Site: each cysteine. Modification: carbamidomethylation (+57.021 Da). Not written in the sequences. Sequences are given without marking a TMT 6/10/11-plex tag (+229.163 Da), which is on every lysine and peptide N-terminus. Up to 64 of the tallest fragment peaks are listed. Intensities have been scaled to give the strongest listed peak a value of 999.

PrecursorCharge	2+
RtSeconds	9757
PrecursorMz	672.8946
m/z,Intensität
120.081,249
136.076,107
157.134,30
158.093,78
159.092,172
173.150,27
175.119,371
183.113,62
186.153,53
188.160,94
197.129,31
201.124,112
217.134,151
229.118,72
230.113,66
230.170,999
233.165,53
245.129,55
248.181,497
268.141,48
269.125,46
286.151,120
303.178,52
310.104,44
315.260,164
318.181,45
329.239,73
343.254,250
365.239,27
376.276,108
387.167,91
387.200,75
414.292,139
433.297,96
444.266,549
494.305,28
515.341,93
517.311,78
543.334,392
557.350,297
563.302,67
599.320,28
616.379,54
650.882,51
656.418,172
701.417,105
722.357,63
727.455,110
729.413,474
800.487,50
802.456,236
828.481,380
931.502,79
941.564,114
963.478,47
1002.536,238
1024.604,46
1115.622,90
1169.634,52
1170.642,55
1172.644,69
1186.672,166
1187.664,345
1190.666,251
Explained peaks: 230.170 cleaved tag; 729.413 b4; 543.334 b3; 828.481 b5; 175.119 y1; 343.254 b1; 1002.536 y8; 802.456 y6; 159.092 W immonium; 315.260 a1; 414.292 b2; 286.151 y2-NH3; 941.564 b6; 701.417 a4; 515.341 a3; 387.167 AEW internal; 931.502 y7; 517.311 y4; 158.093 y1-NH3; 387.200 y3-NH3; 616.379 y5; 303.178 y2; 800.487 a5; 1024.604 b7-H2O
Possible identities:
#1 LAEWVLTQR, 99%
Molecular formula: C59[13C]4H102N15[15N]O16
Explained intensity: 51%
Protein match: Pogo transposable element with ZNF domain (POGZ, Q7Z3K3)
Taxon: Homo sapiens
Neutral mass: 1343.775 Da
Order taken from the database: none

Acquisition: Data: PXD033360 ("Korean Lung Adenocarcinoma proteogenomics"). The sample was obtained from Homo sapiens. Sample details: material: lung tissue; clinical group: never-smoker lung adenocarcinoma without EGFR or ALK alteration; extract: tryptic peptides, high-pH reversed-phase fraction, global proteome; fraction: 18. Enzyme used for proteolysis: trypsin. Which instrument and fragmentation? Q Exactive and HCD.